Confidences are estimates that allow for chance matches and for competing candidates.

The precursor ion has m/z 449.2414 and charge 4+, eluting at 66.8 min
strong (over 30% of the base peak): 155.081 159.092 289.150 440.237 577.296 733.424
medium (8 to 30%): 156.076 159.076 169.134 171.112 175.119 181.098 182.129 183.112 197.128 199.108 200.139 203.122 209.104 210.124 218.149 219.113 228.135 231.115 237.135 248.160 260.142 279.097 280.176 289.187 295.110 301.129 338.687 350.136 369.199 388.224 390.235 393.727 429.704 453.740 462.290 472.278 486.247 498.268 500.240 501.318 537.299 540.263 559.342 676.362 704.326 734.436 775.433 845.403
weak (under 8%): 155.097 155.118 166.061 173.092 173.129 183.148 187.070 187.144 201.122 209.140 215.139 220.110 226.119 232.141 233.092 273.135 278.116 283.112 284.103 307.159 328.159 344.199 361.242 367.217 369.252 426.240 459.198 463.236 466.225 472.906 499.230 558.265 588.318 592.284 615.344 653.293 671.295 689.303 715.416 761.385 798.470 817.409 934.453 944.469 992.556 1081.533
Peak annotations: 200.139 -> y2-H2O; 201.122 -> y2-NH3; 218.149 -> y2; 289.187 -> y3; 367.217 -> y7 2+; 390.235 -> y4; 537.299 -> y5; 540.263 -> b5-H2O; 558.265 -> b5; 671.295 -> b6-H2O; 689.303 -> b6; 715.416 -> y7-H2O; 733.424 -> y7; 992.556 -> y9
Best hit: VYHTGMIMKPVFTAAK - 90%
Chemical formula: C83H132N20O20S2 | Monoisotopic mass: 1792.9368 Da | Precursor error: -0.2 ppm | Intensity explained: 14% | Bonds covered: 8 of 15 | From protein: NADP-dependent fused malic enzyme oxidoreductase phosphotransacetylase (maeB, Q1LQ12) | Peptide ends: one end was not made by the enzyme

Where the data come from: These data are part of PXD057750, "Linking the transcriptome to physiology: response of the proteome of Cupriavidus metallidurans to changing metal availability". Sampled organism(s): Cupriavidus metallidurans CH34. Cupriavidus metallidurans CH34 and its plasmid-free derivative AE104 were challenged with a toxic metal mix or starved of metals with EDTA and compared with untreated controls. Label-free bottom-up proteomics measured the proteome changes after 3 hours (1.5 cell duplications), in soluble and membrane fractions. Conditions of this sample: medium: Tris-buffered mineral salt medium with sodium gluconate. Protease: trypsin. The instrument in this experiment was Orbitrap Exploris 480; ions were fragmented by HCD.